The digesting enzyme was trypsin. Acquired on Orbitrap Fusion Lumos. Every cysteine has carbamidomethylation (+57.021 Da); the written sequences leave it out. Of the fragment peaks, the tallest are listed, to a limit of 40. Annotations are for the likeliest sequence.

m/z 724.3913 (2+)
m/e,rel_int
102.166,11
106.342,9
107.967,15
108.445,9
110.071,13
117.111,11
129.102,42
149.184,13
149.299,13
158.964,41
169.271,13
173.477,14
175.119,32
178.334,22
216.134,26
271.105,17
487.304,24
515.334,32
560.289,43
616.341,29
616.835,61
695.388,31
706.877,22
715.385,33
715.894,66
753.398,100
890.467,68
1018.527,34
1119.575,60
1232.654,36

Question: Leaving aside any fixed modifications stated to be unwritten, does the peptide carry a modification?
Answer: None.

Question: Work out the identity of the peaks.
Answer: y(1) = 175.119, y(4) = 487.304, y(5) = 616.341, y(6) = 753.398, y(7) = 890.467, y(8) = 1018.527, y(9) = 1119.575, y(9)(2+) = 560.289, y(10) = 1232.654, y(10)(2+) = 616.835, b(2) = 216.134, b(6) = 695.388, p-18(2+) = 715.385, p-17(2+) = 715.894, imm(H) = 110.071

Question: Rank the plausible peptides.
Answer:
#1 SKLTQHHEVNVR	high, 99%

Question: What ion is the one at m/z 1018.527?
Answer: What appears at m/z 1018.527 is y(8), namely the last 8 residues (QHHEVNVR), charge 1+.

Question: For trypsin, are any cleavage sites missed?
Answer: The number of missed sites is 1: after K2.

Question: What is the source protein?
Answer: Histone H1t (H1-6, P22492), residues 190 to 201.